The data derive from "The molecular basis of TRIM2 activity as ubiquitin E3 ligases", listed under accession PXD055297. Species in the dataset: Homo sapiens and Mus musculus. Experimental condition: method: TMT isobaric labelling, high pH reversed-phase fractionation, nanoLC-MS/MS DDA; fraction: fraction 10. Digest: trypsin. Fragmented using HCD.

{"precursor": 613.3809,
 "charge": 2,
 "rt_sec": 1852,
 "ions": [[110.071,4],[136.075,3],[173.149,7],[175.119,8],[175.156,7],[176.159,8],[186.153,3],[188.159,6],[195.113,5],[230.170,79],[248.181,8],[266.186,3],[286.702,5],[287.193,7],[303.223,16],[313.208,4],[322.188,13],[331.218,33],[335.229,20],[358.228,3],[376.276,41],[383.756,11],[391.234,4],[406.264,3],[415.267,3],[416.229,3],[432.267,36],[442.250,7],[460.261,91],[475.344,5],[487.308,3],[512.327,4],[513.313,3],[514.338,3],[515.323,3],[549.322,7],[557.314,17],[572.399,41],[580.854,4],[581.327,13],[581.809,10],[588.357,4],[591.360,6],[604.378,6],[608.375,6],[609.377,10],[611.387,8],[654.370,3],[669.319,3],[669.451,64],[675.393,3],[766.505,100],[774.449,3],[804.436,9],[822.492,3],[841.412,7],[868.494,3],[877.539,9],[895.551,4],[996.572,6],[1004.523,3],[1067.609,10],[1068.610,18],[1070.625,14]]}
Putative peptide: (tmt)-TEPPPVK(tmt)
Conf.: secure
Molecular formula: C51[13C]8H98N10[15N]2O15
Bond coverage: 6 of 6
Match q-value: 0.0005
Source protein: DNA polymerase delta subunit 3 (Pold3, Q9EQ28)
Species: Mus musculus
Measured neutral mass: 1224.747 Da
Residues the ladder does not order: none
Explained peaks: internal-PP 195.113 | intact tag 230.170 | a(1) 303.223 | b(1) 331.218 | y(4)^2 335.229 | y(1) 376.276 | y(5)^2 383.756 | internal-PPPV 391.234 | a(2) 432.267 | b(2)-H2O 442.250 | b(2) 460.261 | y(2) 475.344 | b(3) 557.314 | y(3) 572.399 | prec-H2O^2 604.378 | b(4) 654.370 | y(4) 669.451 | y(5) 766.505 | y(6)-H2O 877.539 | y(6) 895.551